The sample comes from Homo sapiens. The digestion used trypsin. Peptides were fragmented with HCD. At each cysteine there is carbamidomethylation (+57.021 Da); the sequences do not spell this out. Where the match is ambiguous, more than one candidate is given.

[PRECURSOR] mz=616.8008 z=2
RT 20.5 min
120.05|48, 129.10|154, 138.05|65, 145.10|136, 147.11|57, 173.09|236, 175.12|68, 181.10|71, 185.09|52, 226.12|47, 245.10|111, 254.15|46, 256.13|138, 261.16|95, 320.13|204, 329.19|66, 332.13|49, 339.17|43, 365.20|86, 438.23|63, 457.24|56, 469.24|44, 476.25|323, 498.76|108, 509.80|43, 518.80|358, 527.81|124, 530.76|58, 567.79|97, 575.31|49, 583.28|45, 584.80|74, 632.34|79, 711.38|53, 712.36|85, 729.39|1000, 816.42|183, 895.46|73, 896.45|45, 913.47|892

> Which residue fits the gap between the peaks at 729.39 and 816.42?
Gap: 87.03 | Match: serine (S) | Residue mass: 87.03

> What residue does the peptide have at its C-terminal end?
K = lysine.

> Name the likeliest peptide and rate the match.
TAM[+15.9949]PSPGVSQNK
Confidence: confident
Not ruled out: -

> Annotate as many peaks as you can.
{"147.11": "y1", "261.16": "y2", "476.25": "y4", "575.31": "y5", "632.34": "y6", "729.39": "y7", "365.20": "y7^2+", "816.42": "y8", "913.47": "y9", "457.24": "y9^2+", "530.76": "y10^2+", "173.09": "b2", "320.13": "b3", "129.10": "y1-H2O", "711.38": "y7-H2O", "712.36": "y7-NH3", "895.46": "y9-H2O", "896.45": "y9-NH3", "498.76": "y10-CH4SO^2+", "256.13": "b3-CH4SO", "145.10": "a2", "584.80": "prec-CH4SO^2+", "185.09": "int. PS", "245.10": "int. M[+15.9949]P", "254.15": "int. PGV", "332.13": "int. M[+15.9949]PS", "339.17": "int. PSPG", "438.23": "int. PSPGV", "469.24": "int. PGVSQ", "583.28": "int. PGVSQN"}

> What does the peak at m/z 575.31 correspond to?
The signal at m/z 575.31 corresponds to y5, namely the last 5 residues (VSQNK), charge 1+.